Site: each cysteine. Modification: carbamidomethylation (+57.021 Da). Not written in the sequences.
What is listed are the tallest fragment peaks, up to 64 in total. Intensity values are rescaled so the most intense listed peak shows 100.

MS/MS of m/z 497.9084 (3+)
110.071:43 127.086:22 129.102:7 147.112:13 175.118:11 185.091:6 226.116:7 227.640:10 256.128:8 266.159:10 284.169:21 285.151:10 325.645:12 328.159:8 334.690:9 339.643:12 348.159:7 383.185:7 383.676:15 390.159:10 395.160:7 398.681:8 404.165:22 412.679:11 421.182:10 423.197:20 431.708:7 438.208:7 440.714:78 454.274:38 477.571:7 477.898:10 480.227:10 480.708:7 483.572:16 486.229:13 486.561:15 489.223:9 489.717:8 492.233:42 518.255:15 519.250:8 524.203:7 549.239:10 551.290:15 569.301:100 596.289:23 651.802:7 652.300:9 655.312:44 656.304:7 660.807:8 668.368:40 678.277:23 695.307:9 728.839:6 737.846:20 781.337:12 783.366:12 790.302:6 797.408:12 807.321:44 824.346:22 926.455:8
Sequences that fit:
#1 K[+43.0058]EHQEEVDGLHK 65%
#2 [+43.0058]-KEHQEEVDGLHK 25%
Observed mass: 1490.703 Da
Assigned peaks (best match): immonium H 110.07, y1-H2O 129.10, y1 147.11, y4 2+ 227.64, y2-H2O 266.16, y2 284.17, y5 2+ 285.15, y6 2+ 334.69, b5-NH3 2+ 339.64, b5 2+ 348.16, b6-NH3 2+ 404.17, b6 2+ 412.68, b3-NH3 421.18, int DGLH 423.20, b3 438.21, y4 454.27, prec-NH3 3+ 492.23, y9-NH3 2+ 519.25, int EHQE 524.20, b4-NH3 549.24, y5-H2O 551.29, y5 569.30, y10 2+ 596.29, y11-H2O 2+ 651.80, y11-NH3 2+ 652.30, y11 2+ 660.81, y6 668.37, b5-NH3 678.28, b5 695.31, y7 797.41, b6-NH3 807.32, b6 824.35, y8 926.46

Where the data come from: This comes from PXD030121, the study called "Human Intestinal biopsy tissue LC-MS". The specimen is from Homo sapiens. Sample conditions: material: colon biopsy tissue; clinical group: severe ulcerative colitis; treatment: none (no infliximab history). Enzyme used for proteolysis: trypsin. Instrument: Orbitrap Exploris 480, HCD.